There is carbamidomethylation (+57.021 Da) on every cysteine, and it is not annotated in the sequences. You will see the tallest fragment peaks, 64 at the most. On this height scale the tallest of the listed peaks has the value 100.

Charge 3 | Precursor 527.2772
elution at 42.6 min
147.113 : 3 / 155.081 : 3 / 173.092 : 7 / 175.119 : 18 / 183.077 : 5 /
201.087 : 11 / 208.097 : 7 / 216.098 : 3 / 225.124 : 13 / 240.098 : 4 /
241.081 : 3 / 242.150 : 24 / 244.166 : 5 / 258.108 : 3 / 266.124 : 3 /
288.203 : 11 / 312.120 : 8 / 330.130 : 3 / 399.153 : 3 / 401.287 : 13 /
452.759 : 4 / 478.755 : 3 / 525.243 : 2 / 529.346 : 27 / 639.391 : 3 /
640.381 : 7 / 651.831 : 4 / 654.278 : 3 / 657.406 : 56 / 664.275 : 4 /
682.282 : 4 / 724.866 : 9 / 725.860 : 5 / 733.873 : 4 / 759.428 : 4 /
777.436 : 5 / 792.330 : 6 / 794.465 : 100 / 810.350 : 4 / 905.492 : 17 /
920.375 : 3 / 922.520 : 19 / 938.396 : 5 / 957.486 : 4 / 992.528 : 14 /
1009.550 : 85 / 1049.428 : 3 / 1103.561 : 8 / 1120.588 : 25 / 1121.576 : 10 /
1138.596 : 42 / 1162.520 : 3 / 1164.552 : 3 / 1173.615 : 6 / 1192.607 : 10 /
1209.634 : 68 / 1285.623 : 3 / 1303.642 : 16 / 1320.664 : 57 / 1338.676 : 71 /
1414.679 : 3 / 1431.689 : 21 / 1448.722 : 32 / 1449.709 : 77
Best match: LQEAESQHQQLLR
Conf.: 0.99
Runners-up: none
PTMs: none
Calculated mass: 1578.8114 Da
Precursor error: -1.0 ppm
Intensity explained: 86%
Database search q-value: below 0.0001
Measured neutral mass: 1578.810 Da
Annotated peaks: 175.119 is y1 | 288.203 is y2 | 401.287 is y3 | 529.346 is y4 | 657.406 is y5 | 794.465 is y6 | 922.520 is y7 | 1009.550 is y8 | 1138.596 is y9 | 1209.634 is y10 | 1338.676 is y11 | 733.873 is y12(2+) | 242.150 is b2 | 640.381 is y5-NH3 | 777.436 is y6-NH3 | 905.492 is y7-NH3 | 992.528 is y8-NH3 | 1120.588 is y9-H2O | 1121.576 is y9-NH3 | 1192.607 is y10-NH3 | 1320.664 is y11-H2O | 1448.722 is y12-H2O | 1449.709 is y12-NH3 | 724.866 is y12-H2O(2+) | 225.124 is b2-NH3 | 1162.520 is b10-NH3 | 173.092 is internal EA-CO | 183.077 is internal EA-H2O | 201.087 is internal EA | 216.098 is internal SQ | 240.098 is internal QE-H2O | 258.108 is internal QE | 266.124 is internal QH | 312.120 is internal EAE-H2O | 330.130 is internal EAE

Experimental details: The sample: organism: Cuerna striata; material: spermatostyles (pooled from several males); extract: SDS-PAGE gel slice, in-gel tryptic digest; fraction: gel slice 2. Digest: trypsin. Instrument for these spectra: Orbitrap Fusion Lumos.